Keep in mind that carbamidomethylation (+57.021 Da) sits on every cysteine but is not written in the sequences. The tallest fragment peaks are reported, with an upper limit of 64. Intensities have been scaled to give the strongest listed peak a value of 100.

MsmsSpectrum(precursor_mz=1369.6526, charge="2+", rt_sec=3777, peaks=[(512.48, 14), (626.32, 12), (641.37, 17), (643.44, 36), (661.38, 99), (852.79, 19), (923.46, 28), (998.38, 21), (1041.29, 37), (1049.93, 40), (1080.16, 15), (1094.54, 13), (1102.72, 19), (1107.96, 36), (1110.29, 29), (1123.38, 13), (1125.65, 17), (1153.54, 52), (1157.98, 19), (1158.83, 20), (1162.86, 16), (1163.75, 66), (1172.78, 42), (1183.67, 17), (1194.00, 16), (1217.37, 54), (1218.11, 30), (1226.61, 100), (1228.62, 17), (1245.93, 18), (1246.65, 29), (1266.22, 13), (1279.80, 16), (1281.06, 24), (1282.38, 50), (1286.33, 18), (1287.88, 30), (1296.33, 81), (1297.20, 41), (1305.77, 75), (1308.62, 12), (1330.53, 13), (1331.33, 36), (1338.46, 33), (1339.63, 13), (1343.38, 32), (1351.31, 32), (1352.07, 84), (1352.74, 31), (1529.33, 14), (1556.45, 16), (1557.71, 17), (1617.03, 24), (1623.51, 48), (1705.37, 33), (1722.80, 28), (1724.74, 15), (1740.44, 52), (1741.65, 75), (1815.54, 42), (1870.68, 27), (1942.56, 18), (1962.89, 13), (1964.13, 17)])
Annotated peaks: 998.38 (b9+); 1049.93 (y17++); 1107.96 (b19++); 1226.61 (y20++); 1245.93 (b21++); 1296.33 (b22++); 1330.53 (y10+); 1556.45 (y12+); 1740.44 (y14+); 1815.54 (b16+); 1870.68 (y15-NH3+); 1962.89 (b17+)
Assignment: ASQKPQPNFPSPEYMIFDHEFTK
Assignment confidence: 0.99
Chemical formula: C126H180N30O37S | Calculated monoisotopic mass: 2737.2846 Da | Precursor mass error: +2.2 ppm | Backbone bonds with an ion: 10 of 22 | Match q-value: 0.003 | Organism: Homo sapiens | Measured neutral mass: 2737.291 Da | Order not fixed by the main ion series: A1-Q3, K4-Q6, P7-F9, P10-S11, P12-E13, Y14-I16, D18-H19, E20-F21

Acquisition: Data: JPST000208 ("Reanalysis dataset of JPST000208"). Source organism: Homo sapiens. SILAC-labelled cell lysates (SW480 light, SW620 heavy) mixed, digested, separated by strong cation exchange fractionation followed by reversed-phase nanoLC-MS/MS with CID on an LTQ Orbitrap Velos. Sample conditions: material: cultured cells; health: colorectal cancer; mixed cell lines: SW480 (non-metastatic) and SW620 (metastatic). Digestion enzyme: trypsin. Spectrometer: LTQ Orbitrap Velos. Fragment m/z values are accurate only to about 0.5.